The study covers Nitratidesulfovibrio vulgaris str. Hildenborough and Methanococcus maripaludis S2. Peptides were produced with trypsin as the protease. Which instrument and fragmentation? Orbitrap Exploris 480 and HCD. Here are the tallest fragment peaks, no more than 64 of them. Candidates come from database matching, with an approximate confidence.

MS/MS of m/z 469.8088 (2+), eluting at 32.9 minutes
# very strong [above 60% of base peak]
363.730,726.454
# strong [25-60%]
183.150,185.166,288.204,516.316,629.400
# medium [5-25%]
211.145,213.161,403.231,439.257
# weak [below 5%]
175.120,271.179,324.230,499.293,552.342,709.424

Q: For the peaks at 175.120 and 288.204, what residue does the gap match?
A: Between the peaks lies a gap of 113.084, matching leucine or isoleucine (L/I), for which the residue mass is 113.084.

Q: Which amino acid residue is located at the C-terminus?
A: R = arginine.

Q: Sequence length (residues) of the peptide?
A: Peptide length = 8 residues.

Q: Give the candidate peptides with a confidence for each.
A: VIPIIDLR
Conf.: very high, 99%
Runners-up: none

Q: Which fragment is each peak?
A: 175.120 = y_1, 288.204 = y_2, 403.231 = y_3, 516.316 = y_4, 629.400 = y_5, 726.454 = y_6, 363.730 = y_6^2, 213.161 = b_2, 271.179 = y_2-NH3, 499.293 = y_4-NH3, 709.424 = y_6-NH3, 185.166 = a_2, 183.150 = int IP-CO, 211.145 = int IP, 324.230 = int IPI, 439.257 = int PIID, 552.342 = int PIIDL